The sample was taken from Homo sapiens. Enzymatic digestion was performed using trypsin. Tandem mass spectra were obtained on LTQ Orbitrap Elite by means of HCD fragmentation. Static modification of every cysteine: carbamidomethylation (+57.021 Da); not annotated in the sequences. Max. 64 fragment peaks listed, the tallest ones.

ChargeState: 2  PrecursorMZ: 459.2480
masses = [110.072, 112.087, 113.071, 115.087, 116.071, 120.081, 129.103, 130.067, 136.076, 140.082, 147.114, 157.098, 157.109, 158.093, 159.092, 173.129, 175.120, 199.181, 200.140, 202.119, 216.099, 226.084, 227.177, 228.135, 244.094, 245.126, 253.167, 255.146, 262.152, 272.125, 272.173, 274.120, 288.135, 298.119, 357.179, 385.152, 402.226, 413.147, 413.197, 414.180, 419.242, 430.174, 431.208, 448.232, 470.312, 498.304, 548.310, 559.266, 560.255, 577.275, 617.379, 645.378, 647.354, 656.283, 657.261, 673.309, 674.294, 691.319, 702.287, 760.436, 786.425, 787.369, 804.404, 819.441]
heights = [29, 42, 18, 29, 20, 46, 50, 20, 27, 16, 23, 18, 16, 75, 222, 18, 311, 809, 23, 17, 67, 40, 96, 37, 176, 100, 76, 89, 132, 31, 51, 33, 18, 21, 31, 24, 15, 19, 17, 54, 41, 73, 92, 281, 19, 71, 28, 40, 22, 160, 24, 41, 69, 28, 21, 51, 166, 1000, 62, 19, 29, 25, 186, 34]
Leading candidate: LINEWSR, 0.99
Monoisotopic mass: 916.4767 Da
Precursor mass error: +5.2 ppm
Explained intensity: 77%
Bonds covered: 6 of 6
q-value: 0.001
Protein match: Protein IWS1 homolog (IWS1, Q96ST2)
Location: 681-687
Neutral mass: 916.481 Da
Order not fixed by the main ion series: none
Peaks accounted for:
y_5: 691.319
a_2: 199.181
y_1: 175.120
y_3: 448.232
immonium W: 159.092
y_6: 804.404
internal NE: 244.094
y_5-NH3: 674.294
y_4: 577.275
y_2: 262.152
y_2-NH3: 245.126
b_2: 227.177
y_3-NH3: 431.208
y_1-NH3: 158.093
internal NEW: 430.174
internal NE-CO: 216.099
y_5-H2O: 673.309
immonium R-NH3: 112.087
y_4-H2O: 559.266
internal NE-H2O: 226.084
internal IN: 228.135
internal WS: 274.120
internal INE: 357.179
internal IN-CO: 200.140
y_4-NH3: 560.255
y_1-H2O: 157.109